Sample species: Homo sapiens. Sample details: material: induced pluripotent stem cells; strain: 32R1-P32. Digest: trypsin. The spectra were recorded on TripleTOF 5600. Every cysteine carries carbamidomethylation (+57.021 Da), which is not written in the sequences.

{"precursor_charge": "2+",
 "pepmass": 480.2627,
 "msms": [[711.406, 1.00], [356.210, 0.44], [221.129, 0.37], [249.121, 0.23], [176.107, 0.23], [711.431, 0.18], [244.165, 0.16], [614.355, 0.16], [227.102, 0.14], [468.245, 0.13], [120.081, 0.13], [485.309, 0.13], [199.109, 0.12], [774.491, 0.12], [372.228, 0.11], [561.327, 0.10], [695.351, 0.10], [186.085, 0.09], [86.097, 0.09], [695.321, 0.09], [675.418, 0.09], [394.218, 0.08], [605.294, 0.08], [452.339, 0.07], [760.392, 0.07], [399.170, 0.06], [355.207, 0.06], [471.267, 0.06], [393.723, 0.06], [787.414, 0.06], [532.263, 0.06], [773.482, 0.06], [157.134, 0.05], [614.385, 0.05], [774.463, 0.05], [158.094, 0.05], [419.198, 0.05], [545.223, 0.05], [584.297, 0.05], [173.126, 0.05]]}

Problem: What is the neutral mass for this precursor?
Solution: Multiplying (m/z − 1.00728) by 2 gives a neutral mass of 958.511 Da.

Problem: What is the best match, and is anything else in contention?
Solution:
* FTPELQPK | confident, 99%

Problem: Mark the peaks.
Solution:
244.165 y2 +PK
372.228 y3 +Q
485.309 y4 +L
614.355 y5 +E
711.406 y6 +P
356.210 y6²⁺
249.121 b2 +FT
221.129 a2
471.267 parent-H2O²⁺
199.109 int TP
227.102 int PE
468.245 int PELQ
86.097 immonium L/I
120.081 immonium F

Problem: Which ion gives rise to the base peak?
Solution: The m/z 711.406 peak is y6, meaning the last 6 residues (PELQPK), charge 1+.

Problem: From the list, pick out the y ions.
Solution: y2, y3, y4, y5 and y6.